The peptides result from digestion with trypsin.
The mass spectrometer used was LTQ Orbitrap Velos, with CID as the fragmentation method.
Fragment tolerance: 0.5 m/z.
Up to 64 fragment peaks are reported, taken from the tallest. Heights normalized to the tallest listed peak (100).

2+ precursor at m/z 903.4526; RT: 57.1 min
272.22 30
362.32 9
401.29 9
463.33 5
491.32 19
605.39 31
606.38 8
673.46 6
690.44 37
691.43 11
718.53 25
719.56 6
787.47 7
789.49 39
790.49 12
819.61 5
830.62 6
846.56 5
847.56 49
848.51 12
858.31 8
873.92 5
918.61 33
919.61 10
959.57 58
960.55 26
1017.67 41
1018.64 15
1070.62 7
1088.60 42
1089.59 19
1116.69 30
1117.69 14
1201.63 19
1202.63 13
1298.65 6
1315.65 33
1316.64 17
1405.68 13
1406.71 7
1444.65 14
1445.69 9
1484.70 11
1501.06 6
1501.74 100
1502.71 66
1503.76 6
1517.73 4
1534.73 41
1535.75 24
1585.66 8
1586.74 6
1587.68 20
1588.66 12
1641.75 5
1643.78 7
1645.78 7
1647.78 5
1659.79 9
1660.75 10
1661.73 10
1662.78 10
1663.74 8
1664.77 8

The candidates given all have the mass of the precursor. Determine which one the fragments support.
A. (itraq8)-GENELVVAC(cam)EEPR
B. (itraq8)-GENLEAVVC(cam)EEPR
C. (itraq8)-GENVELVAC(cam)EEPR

(itraq8)-GENLEAVVC(cam)EEPR, labeled B. Counting the matched b and y ions gives 14 for A, 19 for B and 12 for C.

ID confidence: very strong
Peak annotations: y2 (272.22); b1 (362.32); y3 (401.29); a2 (463.33); b2 (491.32); b3 (605.39); b3 iso1 (606.38); y5-NH3 (673.46); y5 (690.44); y5 iso1 (691.43); b4 (718.53); b4 iso1 (719.56); y6 (789.49); y6 iso1 (790.49); a5 (819.61); b5-NH3 (830.62); b5 (847.56); b5 iso1 (848.51); b6 (918.61); b6 iso1 (919.61); y8 (959.57); y8 iso1 (960.55); b7 (1017.67); b7 iso1 (1018.64); y9-H2O (1070.62); y9 (1088.60); y9 iso1 (1089.59); b8 (1116.69); b8 iso1 (1117.69); y10 (1201.63); y10 iso1 (1202.63); y11-NH3 (1298.65); y11 (1315.65); y11 iso1 (1316.64); b10 (1405.68); b10 iso1 (1406.71); y12 (1444.65); y12 iso1 (1445.69); b11-NH3 (1517.73); b11 (1534.73); b11 iso1 (1535.75)